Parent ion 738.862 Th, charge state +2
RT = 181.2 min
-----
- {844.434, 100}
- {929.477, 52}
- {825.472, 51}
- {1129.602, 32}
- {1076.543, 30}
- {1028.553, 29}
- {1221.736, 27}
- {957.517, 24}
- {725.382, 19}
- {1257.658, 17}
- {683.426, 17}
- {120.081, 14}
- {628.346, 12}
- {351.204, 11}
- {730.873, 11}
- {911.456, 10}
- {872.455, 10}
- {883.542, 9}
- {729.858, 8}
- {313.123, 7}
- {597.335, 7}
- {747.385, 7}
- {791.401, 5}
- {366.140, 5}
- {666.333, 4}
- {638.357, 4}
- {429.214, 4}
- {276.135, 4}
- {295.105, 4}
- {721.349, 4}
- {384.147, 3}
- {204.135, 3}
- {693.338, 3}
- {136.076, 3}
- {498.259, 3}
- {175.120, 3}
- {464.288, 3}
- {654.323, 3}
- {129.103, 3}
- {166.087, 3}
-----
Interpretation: QNSAFGFSSSIFGK (50%) or QNSAFGFSSSLFGK (50%)
Measured neutral mass: 1475.709 Da
Explained peaks (first sequence): 204.135 y2, 351.204 y3, 464.288 y4, 638.357 y6, 725.382 y7, 872.455 y8, 929.477 y9, 1076.543 y10, 129.103 y1-18, 729.858 p-18(2+), 276.135 internal-AFG, 120.081 immonium F

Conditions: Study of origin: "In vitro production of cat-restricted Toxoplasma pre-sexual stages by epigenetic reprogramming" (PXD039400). Species listed for the study: Homo sapiens and Toxoplasma gondii RH. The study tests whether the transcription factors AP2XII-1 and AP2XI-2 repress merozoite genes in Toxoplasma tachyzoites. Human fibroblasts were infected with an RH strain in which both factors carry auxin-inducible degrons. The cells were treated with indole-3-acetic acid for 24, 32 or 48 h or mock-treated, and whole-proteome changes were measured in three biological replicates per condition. Sample conditions: strain: RH AP2XII-1 mAID / AP2XI-2 mAID; material: infected human foreskin fibroblast cells; genotype: AP2XII-1 and AP2XI-2 conditional double knockdown (auxin-inducible degron); treatment: indole-3-acetic acid (AP2 depletion); time: 48 h; medium: DMEM with 10% fetal bovine serum. Proteins were subjected to digestion with trypsin. Recorded on Q Exactive HF.